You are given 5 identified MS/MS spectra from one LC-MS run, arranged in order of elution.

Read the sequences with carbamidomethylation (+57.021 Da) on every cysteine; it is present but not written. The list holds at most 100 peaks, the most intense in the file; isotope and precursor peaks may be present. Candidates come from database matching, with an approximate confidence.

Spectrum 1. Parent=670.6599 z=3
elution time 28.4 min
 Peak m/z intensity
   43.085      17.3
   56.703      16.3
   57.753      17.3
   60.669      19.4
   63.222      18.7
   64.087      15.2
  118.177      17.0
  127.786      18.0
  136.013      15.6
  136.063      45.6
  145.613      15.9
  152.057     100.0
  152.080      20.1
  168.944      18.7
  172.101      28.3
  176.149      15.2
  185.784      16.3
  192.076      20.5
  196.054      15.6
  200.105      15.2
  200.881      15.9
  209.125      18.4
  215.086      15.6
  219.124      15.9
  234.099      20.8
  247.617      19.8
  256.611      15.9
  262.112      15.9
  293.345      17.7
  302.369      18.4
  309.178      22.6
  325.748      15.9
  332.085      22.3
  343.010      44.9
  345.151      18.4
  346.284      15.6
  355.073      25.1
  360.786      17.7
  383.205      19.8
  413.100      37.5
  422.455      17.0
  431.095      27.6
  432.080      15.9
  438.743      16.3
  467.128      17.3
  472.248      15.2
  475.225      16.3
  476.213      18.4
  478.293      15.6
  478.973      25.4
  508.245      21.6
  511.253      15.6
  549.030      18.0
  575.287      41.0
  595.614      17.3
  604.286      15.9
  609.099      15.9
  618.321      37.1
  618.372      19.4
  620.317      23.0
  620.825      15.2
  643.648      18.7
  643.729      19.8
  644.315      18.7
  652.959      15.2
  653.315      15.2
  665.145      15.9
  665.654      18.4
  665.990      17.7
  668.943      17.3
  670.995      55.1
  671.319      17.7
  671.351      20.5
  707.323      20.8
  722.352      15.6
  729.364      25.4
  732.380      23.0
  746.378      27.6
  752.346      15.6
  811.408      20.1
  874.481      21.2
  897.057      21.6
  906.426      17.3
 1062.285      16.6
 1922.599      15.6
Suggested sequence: QAYKTDPANM[Oxidation]KQEAATAR (confidence 90%)
PTMs: oxidation on M10 | Molecular formula: C83H136N26O30S | Calculated mass: 2008.9636 Da | Explained intensity: 14% | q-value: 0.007 | Source protein: Uncharacterized protein (CHLRE_02g095146v5, A8JEG6) | Location: 186-203 | Order not shown by the fragments: Q1-A2, Y3-D6, P7-N9, E13-R18
Peaks accounted for: 575.287 b5-NH3, 618.321 y6, 746.378 y7, 729.364 y7-NH3, 874.481 y8, 707.323 b6, 345.151 b3-H2O, 511.253 y9²⁺, 752.346 b13-H2O²⁺, 200.105 b2, 472.248 y5-NH3

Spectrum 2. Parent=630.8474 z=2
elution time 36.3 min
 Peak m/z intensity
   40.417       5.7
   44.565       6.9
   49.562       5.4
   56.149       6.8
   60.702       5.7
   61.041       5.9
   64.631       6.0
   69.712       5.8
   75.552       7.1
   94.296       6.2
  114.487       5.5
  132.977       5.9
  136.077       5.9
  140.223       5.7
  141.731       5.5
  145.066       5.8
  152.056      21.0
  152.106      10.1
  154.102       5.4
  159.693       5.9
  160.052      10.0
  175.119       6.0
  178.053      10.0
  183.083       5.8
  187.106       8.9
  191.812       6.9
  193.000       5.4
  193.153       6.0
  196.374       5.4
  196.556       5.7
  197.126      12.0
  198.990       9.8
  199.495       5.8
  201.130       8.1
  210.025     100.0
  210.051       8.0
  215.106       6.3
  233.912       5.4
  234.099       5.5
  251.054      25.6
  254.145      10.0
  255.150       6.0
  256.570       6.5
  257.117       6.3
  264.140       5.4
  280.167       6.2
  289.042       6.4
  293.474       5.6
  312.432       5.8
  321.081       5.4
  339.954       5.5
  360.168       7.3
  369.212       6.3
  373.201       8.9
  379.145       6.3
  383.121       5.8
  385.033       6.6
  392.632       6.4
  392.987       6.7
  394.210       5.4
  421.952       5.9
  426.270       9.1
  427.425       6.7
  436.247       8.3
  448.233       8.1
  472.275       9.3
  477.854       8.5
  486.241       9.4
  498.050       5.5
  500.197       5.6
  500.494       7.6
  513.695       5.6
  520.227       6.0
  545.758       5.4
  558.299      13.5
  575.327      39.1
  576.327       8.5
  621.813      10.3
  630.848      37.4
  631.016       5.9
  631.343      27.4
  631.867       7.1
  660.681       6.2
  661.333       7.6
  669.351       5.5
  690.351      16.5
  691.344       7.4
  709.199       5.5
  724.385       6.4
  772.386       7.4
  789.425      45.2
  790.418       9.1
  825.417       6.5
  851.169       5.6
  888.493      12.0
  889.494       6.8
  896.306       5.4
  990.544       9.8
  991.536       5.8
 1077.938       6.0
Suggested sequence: GTLTVVDNRTGK (confidence 90%)
PTMs: none | Molecular formula: C52H93N17O19 | Calculated mass: 1259.6834 Da | Explained intensity: 24% | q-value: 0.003 | Source protein: Citrate synthase (CHLRE_03g149100v5, A0A2K3DVJ7) | Location: 35-46 | Order not shown by the fragments: G1-T4, N8-K12
Peaks accounted for: 789.425 y7, 575.327 y5, 630.848 prec²⁺, 690.351 y6, 558.299 y5-NH3, 888.493 y8, 254.145 b3-H2O, 472.275 b5, 187.106 y2-NH3, 373.201 b4, 576.327 y5 iso1, 772.386 y7-NH3, 889.494 y8 iso1

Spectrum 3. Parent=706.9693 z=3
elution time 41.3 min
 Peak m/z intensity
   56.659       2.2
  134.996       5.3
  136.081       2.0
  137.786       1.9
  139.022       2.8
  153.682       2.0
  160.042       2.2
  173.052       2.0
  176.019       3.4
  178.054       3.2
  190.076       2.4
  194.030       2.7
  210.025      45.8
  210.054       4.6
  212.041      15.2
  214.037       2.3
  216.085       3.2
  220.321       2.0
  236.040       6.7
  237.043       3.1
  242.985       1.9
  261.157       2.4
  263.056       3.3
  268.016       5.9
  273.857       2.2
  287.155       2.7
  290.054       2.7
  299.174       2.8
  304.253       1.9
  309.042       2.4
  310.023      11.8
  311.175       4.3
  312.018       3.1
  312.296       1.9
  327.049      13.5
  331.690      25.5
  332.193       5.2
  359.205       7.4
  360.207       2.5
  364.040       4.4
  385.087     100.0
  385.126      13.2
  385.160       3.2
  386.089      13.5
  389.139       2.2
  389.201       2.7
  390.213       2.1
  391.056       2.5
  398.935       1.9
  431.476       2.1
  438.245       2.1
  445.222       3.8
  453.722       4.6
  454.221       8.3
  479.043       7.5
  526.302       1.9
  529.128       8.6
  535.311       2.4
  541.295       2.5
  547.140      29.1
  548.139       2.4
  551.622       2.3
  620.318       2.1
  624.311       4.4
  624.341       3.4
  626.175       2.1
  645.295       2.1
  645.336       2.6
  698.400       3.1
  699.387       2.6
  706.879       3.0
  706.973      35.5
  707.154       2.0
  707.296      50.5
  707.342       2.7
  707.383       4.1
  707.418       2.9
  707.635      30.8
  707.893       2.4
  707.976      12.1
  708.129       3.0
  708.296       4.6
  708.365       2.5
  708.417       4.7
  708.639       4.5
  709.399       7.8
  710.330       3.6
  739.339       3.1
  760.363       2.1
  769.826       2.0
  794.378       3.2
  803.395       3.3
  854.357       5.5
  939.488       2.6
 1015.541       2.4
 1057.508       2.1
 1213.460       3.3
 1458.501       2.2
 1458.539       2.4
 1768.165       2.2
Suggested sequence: [Gln->pyro-Glu]-QAVRADDDEDDEDFRPSR (confidence 90%)
PTMs: cyclisation to pyroglutamate on the N-terminus | Molecular formula: C85H127N27O37 | Calculated mass: 2117.8886 Da | Explained intensity: 16% | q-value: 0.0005 | Source protein: BZIP domain-containing protein (CHLRE_16g680588v5, A0A2K3CU17) | Location: 189-206 | Order not shown by the fragments: Q1-R4, A5-D6, E9-D11, F14-R15, P16-R18
Peaks accounted for: 706.973 prec³⁺, 331.690 y5²⁺, 359.205 y3, 854.357 b8, 332.193 y5²⁺ iso1, 453.722 y7²⁺, 624.311 b6, 1213.460 b11, 739.339 b7, 389.201 y6²⁺, 645.336 y5-NH3, 360.207 y3 iso1, 760.363 y6-NH3, 438.245 b4

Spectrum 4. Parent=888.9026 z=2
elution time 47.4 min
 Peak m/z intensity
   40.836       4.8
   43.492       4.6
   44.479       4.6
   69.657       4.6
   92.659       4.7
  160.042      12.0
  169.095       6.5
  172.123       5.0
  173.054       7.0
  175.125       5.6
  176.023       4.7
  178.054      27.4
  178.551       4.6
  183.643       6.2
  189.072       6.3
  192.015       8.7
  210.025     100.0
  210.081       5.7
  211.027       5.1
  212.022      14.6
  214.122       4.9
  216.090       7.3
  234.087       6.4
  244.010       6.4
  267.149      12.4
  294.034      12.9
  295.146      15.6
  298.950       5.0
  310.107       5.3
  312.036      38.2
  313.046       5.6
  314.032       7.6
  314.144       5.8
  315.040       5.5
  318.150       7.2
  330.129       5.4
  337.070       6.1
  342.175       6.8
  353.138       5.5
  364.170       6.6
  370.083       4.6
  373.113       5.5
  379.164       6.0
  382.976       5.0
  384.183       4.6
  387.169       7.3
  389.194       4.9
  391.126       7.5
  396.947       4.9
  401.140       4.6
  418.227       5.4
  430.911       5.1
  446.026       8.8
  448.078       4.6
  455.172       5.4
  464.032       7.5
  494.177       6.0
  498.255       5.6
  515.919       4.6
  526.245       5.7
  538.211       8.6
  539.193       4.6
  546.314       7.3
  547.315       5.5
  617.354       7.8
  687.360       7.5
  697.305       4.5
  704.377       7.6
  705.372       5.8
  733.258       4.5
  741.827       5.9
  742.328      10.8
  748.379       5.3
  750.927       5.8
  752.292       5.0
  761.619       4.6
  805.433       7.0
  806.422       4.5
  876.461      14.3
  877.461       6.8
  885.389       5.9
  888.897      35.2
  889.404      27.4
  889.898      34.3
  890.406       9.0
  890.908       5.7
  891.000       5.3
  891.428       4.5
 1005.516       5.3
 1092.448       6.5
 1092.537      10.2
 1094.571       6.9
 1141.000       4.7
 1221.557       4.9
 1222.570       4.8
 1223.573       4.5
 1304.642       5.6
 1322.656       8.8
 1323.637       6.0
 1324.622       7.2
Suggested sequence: FFCTESEATSAGWRK (confidence 99%)
PTMs: only the fixed ones | Molecular formula: C78H113N21O25S | Calculated mass: 1775.7937 Da | Explained intensity: 28% | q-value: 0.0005 | Source protein: TNase-like domain-containing protein (CHLRE_01g048150v5, A0A2K3E7W0) | Location: 273-287 | Order not shown by the fragments: T4-E5, G12-K15
Peaks accounted for: 888.897 prec²⁺, 889.898 prec²⁺ iso2, 889.404 prec²⁺ iso1, 295.146 b2, 876.461 y8, 267.149 a2, 1092.537 y10, 890.406 prec²⁺ iso3, 1322.656 y12, 538.211 b4-H2O, 617.354 y5, 704.377 y6, 687.360 y6-NH3, 546.314 y4, 805.433 y7, 877.461 y8 iso1, 741.827 y13²⁺, 1304.642 y12-H2O, 455.172 b3, 1005.516 y9

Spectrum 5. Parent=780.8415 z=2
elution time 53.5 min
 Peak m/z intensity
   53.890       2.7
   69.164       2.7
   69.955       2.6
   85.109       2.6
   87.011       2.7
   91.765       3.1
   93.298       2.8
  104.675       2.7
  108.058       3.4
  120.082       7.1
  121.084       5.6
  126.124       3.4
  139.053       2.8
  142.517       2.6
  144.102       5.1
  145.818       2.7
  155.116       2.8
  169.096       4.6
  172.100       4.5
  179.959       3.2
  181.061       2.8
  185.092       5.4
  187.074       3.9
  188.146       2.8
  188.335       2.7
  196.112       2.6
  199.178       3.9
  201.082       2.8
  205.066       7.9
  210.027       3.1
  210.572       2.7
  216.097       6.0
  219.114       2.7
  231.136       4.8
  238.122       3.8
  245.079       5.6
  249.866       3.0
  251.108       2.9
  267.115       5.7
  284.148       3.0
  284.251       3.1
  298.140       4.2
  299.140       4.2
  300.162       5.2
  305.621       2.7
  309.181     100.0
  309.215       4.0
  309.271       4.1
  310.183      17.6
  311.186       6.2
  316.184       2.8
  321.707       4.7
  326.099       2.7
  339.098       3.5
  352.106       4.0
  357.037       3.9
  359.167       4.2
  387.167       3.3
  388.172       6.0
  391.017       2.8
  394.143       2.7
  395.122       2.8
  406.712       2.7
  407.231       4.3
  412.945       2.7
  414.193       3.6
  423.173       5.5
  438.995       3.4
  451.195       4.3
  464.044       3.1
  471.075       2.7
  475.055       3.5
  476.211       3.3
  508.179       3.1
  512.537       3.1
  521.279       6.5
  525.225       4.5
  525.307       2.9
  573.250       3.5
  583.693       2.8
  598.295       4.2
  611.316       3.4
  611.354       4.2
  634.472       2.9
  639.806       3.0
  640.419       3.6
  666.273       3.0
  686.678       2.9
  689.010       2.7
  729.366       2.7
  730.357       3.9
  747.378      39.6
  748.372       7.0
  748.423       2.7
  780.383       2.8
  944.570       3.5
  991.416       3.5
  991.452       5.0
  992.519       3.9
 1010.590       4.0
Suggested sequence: FAGM[Oxidation]FEDPEFQAR (confidence 90%)
PTMs: oxidation on M4 | Molecular formula: C70H97N17O22S | Calculated mass: 1559.6715 Da | Explained intensity: 14% | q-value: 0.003 | Source protein: NUC153 domain-containing protein (CHLRE_10g452500v5, A8I029) | Location: 41-53 | Order not shown by the fragments: F1-A2, G3-M4, E6-D7, P8-E9, F10-R13
Peaks accounted for: 747.378 y6, 120.082 imm F, 521.279 y4, 423.173 b4, 991.452 y8, 730.357 y6-NH3, 729.366 y6-H2O, 219.114 b2

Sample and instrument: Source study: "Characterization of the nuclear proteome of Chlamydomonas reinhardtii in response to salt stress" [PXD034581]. organism=Chlamydomonas reinhardtii. Nuclei isolated and nuclear proteins extracted (CelLytic PN kit); DTT reduction, iodoacetamide alkylation, trypsin digestion, C18 STAGE-tip desalting; nanoLC (Acquity, BEH130 C18, 85 min gradient) with CaptiveSpray on a Q-TOF maXis 3G, LC-MS/MS. Recorded for this sample: strain: CC-503 cw92 mt+; material: cells; extract: nuclear proteins; medium: TAP medium; time: 24 h. The peptides come from proteins digested with trypsin. Acquisition was done on maXis.